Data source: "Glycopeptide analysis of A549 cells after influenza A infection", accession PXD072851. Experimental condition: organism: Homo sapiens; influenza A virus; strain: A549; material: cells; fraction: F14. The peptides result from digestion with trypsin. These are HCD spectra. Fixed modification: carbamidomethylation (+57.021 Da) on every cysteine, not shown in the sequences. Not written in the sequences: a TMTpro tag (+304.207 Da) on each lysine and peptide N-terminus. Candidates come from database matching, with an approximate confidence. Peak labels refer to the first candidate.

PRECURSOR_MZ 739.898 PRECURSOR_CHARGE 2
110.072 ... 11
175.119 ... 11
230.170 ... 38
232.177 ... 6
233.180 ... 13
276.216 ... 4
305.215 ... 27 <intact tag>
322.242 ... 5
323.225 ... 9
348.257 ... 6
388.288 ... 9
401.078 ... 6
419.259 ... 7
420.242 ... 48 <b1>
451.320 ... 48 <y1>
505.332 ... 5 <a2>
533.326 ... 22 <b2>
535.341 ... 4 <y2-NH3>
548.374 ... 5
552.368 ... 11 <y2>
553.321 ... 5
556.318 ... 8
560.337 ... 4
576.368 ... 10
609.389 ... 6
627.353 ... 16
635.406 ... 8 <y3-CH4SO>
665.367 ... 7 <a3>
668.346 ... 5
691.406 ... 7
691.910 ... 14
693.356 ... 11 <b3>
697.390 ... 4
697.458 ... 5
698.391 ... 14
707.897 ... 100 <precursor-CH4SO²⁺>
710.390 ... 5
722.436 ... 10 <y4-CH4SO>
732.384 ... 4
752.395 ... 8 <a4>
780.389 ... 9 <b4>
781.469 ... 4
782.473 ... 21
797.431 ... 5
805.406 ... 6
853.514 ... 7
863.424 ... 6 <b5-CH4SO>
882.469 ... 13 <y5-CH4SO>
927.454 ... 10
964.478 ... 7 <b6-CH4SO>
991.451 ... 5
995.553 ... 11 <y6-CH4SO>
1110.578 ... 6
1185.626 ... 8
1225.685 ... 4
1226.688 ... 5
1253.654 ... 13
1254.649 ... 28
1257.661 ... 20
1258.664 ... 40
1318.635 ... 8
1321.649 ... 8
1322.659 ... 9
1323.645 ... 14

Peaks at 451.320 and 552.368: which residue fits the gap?
With a residue mass of 101.048, threonine (T) matches the gap of 101.048.

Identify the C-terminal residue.
Residue: lysine (K).

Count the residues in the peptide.
The peptide is 7 residues long.

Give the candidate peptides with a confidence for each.
DICSM(+15.99)TK
Assignment confidence: near certain, 99%
Likely also present: NHAAPFSK, 2+, precursor 740.43. Ions: b2 (556.32), b3 (627.35), b4 (698.39), y4 (782.47), y5 (853.51)